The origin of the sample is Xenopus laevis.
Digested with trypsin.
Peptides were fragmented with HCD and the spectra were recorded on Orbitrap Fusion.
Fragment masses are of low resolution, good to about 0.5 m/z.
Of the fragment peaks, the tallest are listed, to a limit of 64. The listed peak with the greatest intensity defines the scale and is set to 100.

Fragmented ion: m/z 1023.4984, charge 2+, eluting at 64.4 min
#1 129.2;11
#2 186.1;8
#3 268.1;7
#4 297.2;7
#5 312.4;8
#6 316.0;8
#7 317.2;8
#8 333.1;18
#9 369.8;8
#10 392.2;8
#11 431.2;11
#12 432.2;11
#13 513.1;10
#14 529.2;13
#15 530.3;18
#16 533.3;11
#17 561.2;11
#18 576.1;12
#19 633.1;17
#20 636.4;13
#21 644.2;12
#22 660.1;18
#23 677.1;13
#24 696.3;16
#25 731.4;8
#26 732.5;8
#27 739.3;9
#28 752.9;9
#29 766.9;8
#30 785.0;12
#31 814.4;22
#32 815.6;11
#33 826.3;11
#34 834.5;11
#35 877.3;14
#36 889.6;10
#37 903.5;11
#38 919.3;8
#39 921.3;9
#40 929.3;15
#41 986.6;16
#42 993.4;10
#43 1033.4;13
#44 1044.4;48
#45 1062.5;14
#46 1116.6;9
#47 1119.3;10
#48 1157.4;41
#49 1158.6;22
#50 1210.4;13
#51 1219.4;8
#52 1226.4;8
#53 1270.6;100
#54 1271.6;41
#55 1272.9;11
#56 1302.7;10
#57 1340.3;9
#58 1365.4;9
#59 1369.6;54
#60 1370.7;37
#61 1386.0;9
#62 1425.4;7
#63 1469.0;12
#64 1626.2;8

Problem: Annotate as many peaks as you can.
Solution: 1270.6: y12; 1369.6: y13; 1044.4: y10; 1157.4: y11; 1271.6: y12 isotope; 1370.7: y13 isotope; 814.4: y8; 1158.6: y11 isotope; 660.1: b6-NH3; 333.1: y3; 929.3: y9; 677.1: b6; 529.2: y5; 561.2: b5-NH3; 432.2: y4; 815.6: y8 isotope; 316.0: y3-NH3

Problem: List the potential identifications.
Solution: FDSNNVVLIDDNGNPVGTR, probability 0.99

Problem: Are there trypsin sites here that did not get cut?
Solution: Missed cleavages: none.